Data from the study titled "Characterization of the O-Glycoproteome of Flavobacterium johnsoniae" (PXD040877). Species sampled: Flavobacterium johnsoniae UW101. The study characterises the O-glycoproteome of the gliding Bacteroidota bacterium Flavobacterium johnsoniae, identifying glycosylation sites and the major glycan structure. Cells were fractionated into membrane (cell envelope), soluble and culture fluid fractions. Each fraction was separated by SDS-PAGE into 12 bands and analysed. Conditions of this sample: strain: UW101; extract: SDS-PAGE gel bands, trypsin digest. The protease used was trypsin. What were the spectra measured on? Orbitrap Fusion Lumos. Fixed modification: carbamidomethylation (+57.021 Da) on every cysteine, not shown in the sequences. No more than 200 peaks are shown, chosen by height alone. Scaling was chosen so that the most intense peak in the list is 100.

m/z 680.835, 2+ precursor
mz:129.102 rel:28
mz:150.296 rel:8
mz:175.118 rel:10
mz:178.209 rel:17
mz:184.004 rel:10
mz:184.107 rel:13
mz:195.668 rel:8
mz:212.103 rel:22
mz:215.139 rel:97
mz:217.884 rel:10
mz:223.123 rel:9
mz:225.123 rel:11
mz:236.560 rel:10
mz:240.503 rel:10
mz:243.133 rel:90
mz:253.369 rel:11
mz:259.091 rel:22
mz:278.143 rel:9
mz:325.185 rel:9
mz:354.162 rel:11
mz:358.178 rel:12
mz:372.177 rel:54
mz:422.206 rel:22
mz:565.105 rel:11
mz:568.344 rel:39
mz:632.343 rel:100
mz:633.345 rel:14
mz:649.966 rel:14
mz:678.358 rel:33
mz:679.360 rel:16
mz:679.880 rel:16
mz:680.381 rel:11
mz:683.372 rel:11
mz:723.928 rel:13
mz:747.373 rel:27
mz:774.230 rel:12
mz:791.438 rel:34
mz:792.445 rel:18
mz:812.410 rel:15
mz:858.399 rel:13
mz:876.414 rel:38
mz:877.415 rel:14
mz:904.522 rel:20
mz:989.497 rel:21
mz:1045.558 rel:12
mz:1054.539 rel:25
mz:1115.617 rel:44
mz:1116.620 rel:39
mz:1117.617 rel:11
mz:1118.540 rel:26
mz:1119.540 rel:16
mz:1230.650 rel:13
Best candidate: IEEIEDPLM(+15.99)QK (secure)
Elemental formula: C58H97N13O22S
Monoisotopic mass: 1359.6592 Da
Intensity explained: 60%
Cleavages seen: 6 of 10
Protein match: DUF2200 domain-containing protein (Fjoh_2830, A5FG23)
Position in protein: 82-92
Protein's organism: Flavobacterium johnsoniae
Peak annotations:
- 422.21: y3
- 632.34: y5
- 747.37: y6
- 876.41: y7
- 989.50: y8
- 1118.54: y9
- 243.13: b2
- 372.18: b3
- 129.10: y1-18
- 568.34: y5-64
- 683.37: y6-64
- 812.41: y7-64
- 858.40: y7-18
- 1054.54: y9-64
- 225.12: b2-18
- 354.16: b3-18
- 215.14: a2
- 259.09: internal-EE
- 358.18: internal-PLM(+15.99)
- 633.35: y5 iso1
- 877.42: y7 iso1
- 1119.54: y9 iso1
Probable co-eluting peptide: KDPNIILNFER (2+, m/z 679.87): y1 175.12, y5 678.36, y6 791.44, y7 904.52, y9 1115.62, y10 1230.65